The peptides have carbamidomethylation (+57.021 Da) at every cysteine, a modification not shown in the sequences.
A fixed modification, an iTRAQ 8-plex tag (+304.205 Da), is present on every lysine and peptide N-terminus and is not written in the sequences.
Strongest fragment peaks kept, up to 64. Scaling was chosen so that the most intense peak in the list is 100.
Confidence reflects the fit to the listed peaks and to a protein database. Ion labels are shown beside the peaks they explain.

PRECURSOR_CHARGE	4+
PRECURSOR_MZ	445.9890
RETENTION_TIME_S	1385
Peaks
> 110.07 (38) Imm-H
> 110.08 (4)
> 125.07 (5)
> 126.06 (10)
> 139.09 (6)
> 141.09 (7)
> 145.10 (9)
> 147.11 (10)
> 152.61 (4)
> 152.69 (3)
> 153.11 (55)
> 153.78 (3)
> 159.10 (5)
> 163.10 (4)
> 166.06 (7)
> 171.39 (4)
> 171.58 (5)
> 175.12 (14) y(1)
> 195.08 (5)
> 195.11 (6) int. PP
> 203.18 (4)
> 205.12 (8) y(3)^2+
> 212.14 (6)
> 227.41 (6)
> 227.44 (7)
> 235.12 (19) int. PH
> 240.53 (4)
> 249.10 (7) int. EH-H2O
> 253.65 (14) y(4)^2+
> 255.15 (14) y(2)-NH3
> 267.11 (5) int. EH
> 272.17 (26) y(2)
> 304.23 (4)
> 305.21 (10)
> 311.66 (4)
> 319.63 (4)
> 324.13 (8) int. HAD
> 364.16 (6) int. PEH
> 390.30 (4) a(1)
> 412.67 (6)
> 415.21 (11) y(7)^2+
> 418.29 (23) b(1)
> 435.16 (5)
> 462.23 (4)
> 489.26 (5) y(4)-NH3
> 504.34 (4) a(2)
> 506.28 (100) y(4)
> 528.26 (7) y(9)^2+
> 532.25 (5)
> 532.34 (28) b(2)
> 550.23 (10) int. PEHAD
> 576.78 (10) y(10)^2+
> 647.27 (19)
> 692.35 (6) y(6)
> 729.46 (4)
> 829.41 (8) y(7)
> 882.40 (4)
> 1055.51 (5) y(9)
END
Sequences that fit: {"LNPPPEHADPHPR": 0.99}
PTMs: only the fixed ones
Share of listed intensity explained: 61%
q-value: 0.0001
Precursor neutral mass: 1779.927 Da

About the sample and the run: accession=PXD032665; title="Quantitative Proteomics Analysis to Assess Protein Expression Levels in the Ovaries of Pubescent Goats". The origin of the sample is Capra hircus. Proteolysis: trypsin. The spectra were recorded on Q Exactive HF.